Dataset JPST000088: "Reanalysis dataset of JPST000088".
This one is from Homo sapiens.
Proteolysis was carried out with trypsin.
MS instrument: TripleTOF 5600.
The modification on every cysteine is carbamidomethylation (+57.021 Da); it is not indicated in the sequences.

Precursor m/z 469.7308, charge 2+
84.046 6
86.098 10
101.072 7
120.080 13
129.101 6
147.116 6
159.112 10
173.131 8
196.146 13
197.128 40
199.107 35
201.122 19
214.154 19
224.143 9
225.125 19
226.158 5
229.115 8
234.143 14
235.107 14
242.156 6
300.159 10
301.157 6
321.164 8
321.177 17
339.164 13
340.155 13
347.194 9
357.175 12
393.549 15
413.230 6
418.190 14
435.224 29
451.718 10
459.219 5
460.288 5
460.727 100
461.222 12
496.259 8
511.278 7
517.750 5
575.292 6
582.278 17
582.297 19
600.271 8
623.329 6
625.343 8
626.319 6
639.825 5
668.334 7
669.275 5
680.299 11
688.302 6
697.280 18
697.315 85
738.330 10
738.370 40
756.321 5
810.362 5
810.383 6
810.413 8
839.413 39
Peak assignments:
234.143,y2 +SK
321.177,y3 +S
435.224,y4 +N
582.297,y5 +F
697.315,y6 +D
810.413,y7 +L
357.175,b3 +QLD
129.101,y1-H2O
418.190,y4-NH3
680.299,y6-NH3
224.143,b2-H2O
225.125,b2-NH3
339.164,b3-H2O
340.155,b3-NH3
600.271,b5-H2O
688.302,b6-NH3
101.072,a1
214.154,a2
460.727,p-H2O^2
461.222,p-NH3^2
84.046,Imm-Q-NH3
86.098,Imm-L/I
120.080,Imm-F
Call: QLDFNSSK
How sure: confident
Monoisotopic mass: 937.4505 Da; Error: -3.7 ppm; Backbone bonds with an ion: 6 of 7; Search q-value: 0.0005; Organism: Homo sapiens; Measured neutral mass: 937.447 Da; Residues whose order the peaks leave open: S7-K8